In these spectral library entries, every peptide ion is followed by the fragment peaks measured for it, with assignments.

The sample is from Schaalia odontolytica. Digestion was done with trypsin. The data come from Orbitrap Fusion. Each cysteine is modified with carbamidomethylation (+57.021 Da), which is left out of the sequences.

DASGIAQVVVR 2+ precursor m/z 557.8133
129.102/2.4
136.076/3.0
143.117/2.7 "int(GI-CO)"
159.076/11.1 "a2"
161.092/4.8
171.112/2.3 "int(GI)"
175.119/5.8 "y1"
187.071/13.2 "b2"
201.087/10.1
201.122/2.5
214.086/3.8
227.175/3.4
228.134/4.6 "int(QV)"
229.117/2.7
245.186/6.3
256.092/3.7 "b3-H2O"
258.144/3.7 "int(SGI)"
268.165/2.4
272.171/2.8
274.103/5.3 "b3"
274.187/3.7 "y2"
295.111/3.5
296.160/4.9
300.155/3.3
302.149/4.9
313.114/11.7 "b4-H2O"
313.185/5.8 "int(IAQ)"
314.170/26.3
327.202/7.8 "int(QVV)"
331.124/7.9 "b4"
373.255/6.4 "y3"
381.249/3.6
398.198/2.7
399.260/4.5
416.214/4.6 "a5"
427.255/7.0
444.209/3.0 "b5"
472.324/12.0 "y4"
600.382/28.9 "y5"
630.358/6.0
654.397/3.9 "y6-NH3"
656.334/12.5
659.351/2.7
671.419/100.0 "y6"
703.335/7.0
715.408/2.9
741.425/5.3
743.441/7.1
769.420/10.8
770.478/5.4
784.504/17.3 "y7"
799.469/3.4
802.440/3.6
816.424/2.4
826.441/11.4
828.440/5.1
841.525/40.2 "y8"
853.450/3.0
887.460/5.7
927.491/6.7
928.557/33.9 "y9"
943.528/2.7
955.483/27.7
1096.600/4.2
P(correct): 0.99

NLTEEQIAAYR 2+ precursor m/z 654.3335
129.102/1.3
147.113/1.2
155.118/2.5
173.128/1.3
175.119/3.6 "y1"
183.113/4.7
200.139/30.3 "a2"
201.123/1.8
203.103/1.5 "int(TE-CO)"
211.108/1.7 "b2-NH3"
215.138/1.5 "int(LT)"
228.134/10.7 "b2"
231.097/2.2 "int(TE)"
249.123/1.2
278.153/3.1
288.133/1.4
311.171/3.2 "b3-H2O"
312.153/1.1 "b3-NH3"
329.182/2.6 "b3"
338.181/3.2 "y2"
349.188/2.5
360.139/1.3 "int(TEE)"
374.134/1.6
377.181/4.2
392.145/2.5
406.212/3.4
409.219/6.6 "y3"
432.224/2.3
440.213/2.0 "b4-H2O"
480.228/1.1
480.256/15.6 "y4"
488.197/1.3 "int(TEEQ)"
507.258/1.6
508.224/1.9
529.371/1.3
559.282/6.2
577.333/1.3
593.343/11.3 "y5"
704.375/2.1 "y6-NH3"
706.351/5.5
721.398/17.8 "y6"
796.385/2.1
806.401/4.7
832.431/2.1 "y7-H2O"
833.424/1.5
835.393/3.6
850.441/30.7 "y7"
905.468/7.2
934.462/5.2
961.472/3.2 "y8-H2O"
964.433/5.2
979.483/46.1 "y8"
1004.536/2.2
1036.505/2.3
1062.516/6.6 "y9-H2O"
1079.463/18.8
1080.529/100.0 "y9"
1090.512/1.4
1105.579/2.8
1138.537/1.7
1202.539/1.6
1203.597/8.9
1271.625/6.6
1289.640/3.1
P(correct): 0.99

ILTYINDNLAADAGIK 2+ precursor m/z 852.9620
136.075/5.4 "imm. Y"
147.111/2.1 "y1"
173.580/4.9
193.097/2.0
199.180/12.5 "a2"
215.138/2.5 "int(LT)"
227.175/15.8 "b2"
228.134/2.4 "int(IN)"
237.123/8.9 "int(TY-CO)"
249.159/3.7
265.118/8.3 "int(TY)"
272.174/2.8
284.195/1.7
310.212/10.1 "b3-H2O"
313.185/3.5
317.218/3.6 "y3"
328.221/12.7 "b3"
360.190/5.8 "int(LTY-H2O)"
378.201/8.3 "int(LTY)"
388.256/10.8 "y4"
412.254/2.3
445.281/4.5
463.291/4.7 "a4"
473.275/10.9 "b4-H2O"
491.287/8.5 "b4"
503.283/6.3 "y5"
574.320/13.4 "y6"
586.408/4.1
586.805/1.8
587.264/1.8
607.276/2.4
645.356/21.9 "y7"
689.331/2.7
711.337/2.2
718.856/3.2
720.369/9.5
730.875/2.1 "y14-H2O^2"
731.360/1.7 "y14-NH3^2"
758.443/7.0 "y8"
760.361/2.7
789.390/2.1
799.358/1.8
804.373/2.1
872.482/14.7 "y9"
873.460/11.1
875.400/3.8
950.515/2.3
982.547/3.5
987.509/24.2 "y10"
990.457/2.6
1041.589/2.0
1084.524/7.5 "y11-NH3"
1085.552/2.5
1101.551/100.0 "y11"
1103.586/2.1
1180.617/7.8
1194.645/16.6
1197.594/3.3 "y12-NH3"
1214.636/54.5 "y12"
1324.581/4.0
1377.696/25.8 "y13"
1423.639/2.7
1437.693/37.6
1478.738/28.8 "y14"
P(correct): 0.99

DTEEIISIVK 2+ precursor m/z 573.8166
129.102/5.5 "y1-H2O"
144.065/17.1
147.113/11.0 "y1"
159.091/20.3
171.076/4.3
187.144/38.4
189.087/34.4 "a2"
199.071/24.6 "b2-H2O"
201.123/6.2 "int(IS)"
215.138/9.6
217.081/17.7 "b2"
227.176/4.2 "int(II)"
231.099/5.5 "int(TE)"
241.082/5.8 "int(EE-H2O)"
246.181/15.9 "y2"
259.092/11.4 "int(EE)"
263.139/96.0
272.177/5.7
283.142/7.7
296.195/6.3 "int(IIS-H2O)"
300.118/4.4
300.166/6.6
314.208/7.2 "int(IIS)"
319.161/8.7
328.114/24.8 "b3-H2O"
328.184/6.5
330.166/13.7
346.124/6.3 "b3"
354.166/4.4 "int(EEI-H2O)"
359.266/7.6 "y3"
371.207/29.9
372.179/4.8 "int(EEI)"
389.218/4.7
407.260/5.2
425.239/8.1
432.246/4.1
443.242/14.2
446.297/52.8 "y4"
457.154/8.3 "b4-H2O"
464.249/7.2
475.166/17.7 "b4"
482.262/4.2
484.290/5.6
533.296/5.3
538.324/6.6
554.284/11.2
559.381/64.7 "y5"
588.244/6.4 "b5"
604.329/18.9
672.465/72.9 "y6"
703.400/13.6
775.439/8.3
783.505/8.2
788.402/4.1
801.508/100.0 "y7"
816.477/5.4
885.455/12.1
903.505/4.3
912.545/13.5 "y8-H2O"
913.524/5.2 "y8-NH3"
930.550/78.1 "y8"
931.530/50.3
932.509/20.0
1128.608/9.0
P(correct): 0.99

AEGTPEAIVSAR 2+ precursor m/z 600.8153
159.076/1.4 "int(GT)"
173.092/5.3 "a2"
175.119/1.2 "y1"
187.144/3.7
199.108/1.0 "int(TP)"
201.087/7.8 "b2"
227.103/1.9 "int(PE)"
258.108/3.2 "b3"
298.140/1.6 "int(PEA)"
313.151/1.3
314.134/2.5
331.160/1.5 "a4"
333.187/2.0 "y3"
341.144/2.0 "b4-H2O"
359.156/3.2 "b4"
411.224/1.1 "int(PEAI)"
432.256/5.0 "y4"
545.340/4.3 "y5"
571.319/2.1
616.377/10.9 "y6"
700.361/1.6
745.420/5.5 "y7"
746.434/1.3
825.451/1.2 "y8-NH3"
842.472/100.0 "y8"
872.409/2.0
925.510/1.6 "y9-H2O"
943.522/2.9 "y9"
973.539/1.1
982.530/10.0 "y10-H2O"
987.436/9.3
1000.541/19.5 "y10"
1121.558/1.1
1182.611/2.5
1182.647/1.3
P(correct): 0.99